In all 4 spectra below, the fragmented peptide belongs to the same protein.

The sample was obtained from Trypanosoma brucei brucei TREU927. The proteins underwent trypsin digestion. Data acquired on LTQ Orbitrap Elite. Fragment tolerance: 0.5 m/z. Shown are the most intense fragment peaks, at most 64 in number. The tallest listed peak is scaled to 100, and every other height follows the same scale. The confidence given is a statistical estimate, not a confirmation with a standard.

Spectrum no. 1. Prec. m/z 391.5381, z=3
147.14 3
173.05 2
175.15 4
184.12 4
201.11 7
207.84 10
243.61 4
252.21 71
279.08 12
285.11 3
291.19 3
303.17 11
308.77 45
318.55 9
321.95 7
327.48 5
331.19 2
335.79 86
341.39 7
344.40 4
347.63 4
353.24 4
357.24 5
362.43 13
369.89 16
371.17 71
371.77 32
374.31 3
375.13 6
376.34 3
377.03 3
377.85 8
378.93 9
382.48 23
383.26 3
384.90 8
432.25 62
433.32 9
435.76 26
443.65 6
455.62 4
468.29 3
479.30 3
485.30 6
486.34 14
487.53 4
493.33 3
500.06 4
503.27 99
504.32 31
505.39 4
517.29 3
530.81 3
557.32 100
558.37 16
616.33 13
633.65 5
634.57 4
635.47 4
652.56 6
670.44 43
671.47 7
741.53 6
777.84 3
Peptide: RAEEALAEQR
Match probability: 0.99
Not ruled out: -
Annotation:
- 175.15: y1
- 303.17: y2
- 432.25: y3
- 503.27: y4
- 252.21: y4^2
- 616.33: y5
- 308.77: y5^2
- 344.40: y6^2
- 357.24: b3
- 486.34: b4
- 557.32: b5
- 279.08: b5^2
- 670.44: b6
- 335.79: b6^2
- 741.53: b7
- 371.17: b7^2
- 435.76: b8^2
- 485.30: y4-H2O
- 468.29: b4-H2O
- 362.43: b7-H2O^2
- 433.32: y3 13C
- 487.53: b4 13C
- 504.32: y4 13C
- 558.37: b5 13C
- 671.47: b6 13C

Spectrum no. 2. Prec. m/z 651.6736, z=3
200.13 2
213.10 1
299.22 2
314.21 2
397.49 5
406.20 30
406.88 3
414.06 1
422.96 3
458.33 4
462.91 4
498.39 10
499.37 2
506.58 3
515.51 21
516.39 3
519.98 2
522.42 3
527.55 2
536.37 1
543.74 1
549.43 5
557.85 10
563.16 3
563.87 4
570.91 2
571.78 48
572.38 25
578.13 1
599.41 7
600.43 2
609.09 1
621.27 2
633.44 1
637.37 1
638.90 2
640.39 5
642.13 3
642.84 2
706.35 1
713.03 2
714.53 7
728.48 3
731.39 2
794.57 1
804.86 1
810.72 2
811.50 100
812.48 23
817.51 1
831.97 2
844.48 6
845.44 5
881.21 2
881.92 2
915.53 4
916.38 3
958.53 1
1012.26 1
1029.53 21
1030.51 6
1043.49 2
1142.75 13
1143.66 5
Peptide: SHYEVDIANLPDTPLIR
Match probability: 0.99
Not ruled out: -
Annotation:
- 498.39: y4
- 599.41: y5
- 714.53: y6
- 811.50: y7
- 406.20: y7^2
- 462.91: y8^2
- 844.48: b7
- 422.96: b7^2
- 915.53: b8
- 458.33: b8^2
- 1029.53: b9
- 515.51: b9^2
- 1142.75: b10
- 571.78: b10^2
- 728.48: b13^2
- 499.37: y4 13C
- 600.43: y5 13C
- 812.48: y7 13C
- 916.38: b8 13C
- 1030.51: b9 13C
- 1143.66: b10 13C

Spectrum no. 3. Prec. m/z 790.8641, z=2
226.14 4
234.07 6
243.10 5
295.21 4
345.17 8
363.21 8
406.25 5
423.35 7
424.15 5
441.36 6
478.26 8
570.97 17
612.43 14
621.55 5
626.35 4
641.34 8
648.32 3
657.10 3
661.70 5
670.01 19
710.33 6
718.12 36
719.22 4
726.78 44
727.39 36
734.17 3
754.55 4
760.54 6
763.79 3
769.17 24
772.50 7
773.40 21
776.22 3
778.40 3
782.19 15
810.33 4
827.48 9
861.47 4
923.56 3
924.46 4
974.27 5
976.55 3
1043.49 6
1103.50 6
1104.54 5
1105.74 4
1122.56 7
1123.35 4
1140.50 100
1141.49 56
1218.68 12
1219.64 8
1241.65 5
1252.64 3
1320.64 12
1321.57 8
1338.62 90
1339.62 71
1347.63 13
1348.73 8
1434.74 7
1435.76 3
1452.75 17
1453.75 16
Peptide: KNPTPSEWYDESK
Match probability: 0.99
Not ruled out: -
Annotation:
- 234.07: y2
- 363.21: y3
- 478.26: y4
- 641.34: y5
- 827.48: y6
- 1043.49: y8
- 1140.50: y9
- 570.97: y9^2
- 1241.65: y10
- 621.55: y10^2
- 1338.62: y11
- 670.01: y11^2
- 1452.75: y12
- 726.78: y12^2
- 243.10: b2
- 441.36: b4
- 754.55: b7
- 1103.50: b9
- 1218.68: b10
- 1347.63: b11
- 345.17: y3-H2O
- 810.33: y6-NH3
- 1122.56: y9-H2O
- 612.43: y10-H2O^2
- 1320.64: y11-H2O
- 226.14: b2-NH3
- 423.35: b4-H2O
- 923.56: b8-NH3
- 718.12: b12^2 or y12-H2O^2
- 782.19: precursor-H2O^2
- 1104.54: b9 13C
- 1141.49: y9 13C
- 1219.64: b10 13C
- 1339.62: y11 13C
- 1348.73: b11 13C
- 1453.75: y12 13C

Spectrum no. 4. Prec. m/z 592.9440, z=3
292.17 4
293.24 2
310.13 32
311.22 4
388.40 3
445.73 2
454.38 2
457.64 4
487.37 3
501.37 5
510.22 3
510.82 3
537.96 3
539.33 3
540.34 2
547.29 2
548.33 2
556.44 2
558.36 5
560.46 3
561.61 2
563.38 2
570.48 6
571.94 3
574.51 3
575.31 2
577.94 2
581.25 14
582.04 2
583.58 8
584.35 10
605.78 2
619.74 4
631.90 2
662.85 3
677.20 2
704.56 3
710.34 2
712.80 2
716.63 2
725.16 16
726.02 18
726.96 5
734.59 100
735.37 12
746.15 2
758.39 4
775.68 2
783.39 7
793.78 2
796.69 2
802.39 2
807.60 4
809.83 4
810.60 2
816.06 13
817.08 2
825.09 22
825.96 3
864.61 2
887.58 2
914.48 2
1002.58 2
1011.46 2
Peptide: KGTGLWDEDHVNDYK
Match probability: 0.99
Not ruled out: -
Annotation:
- 310.13: y2
- 539.33: y4
- 510.22: y8^2
- 825.09: y14^2
- 887.58: b8
- 570.48: b10^2
- 734.59: b13^2
- 725.16: b13-H2O^2
- 816.06: b14^2 or y14-H2O^2

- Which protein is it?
  Uncharacterized protein (Tb05.45E22.420, Q57Z37).

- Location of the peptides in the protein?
  KGTGLWDEDHVNDYK (17-31), RAEEALAEQR (119-128), KNPTPSEWYDESK (134-146), SHYEVDIANLPDTPLIR (159-175).

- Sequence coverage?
  The peptides cover 55 of the 191 residues, i.e. 29%.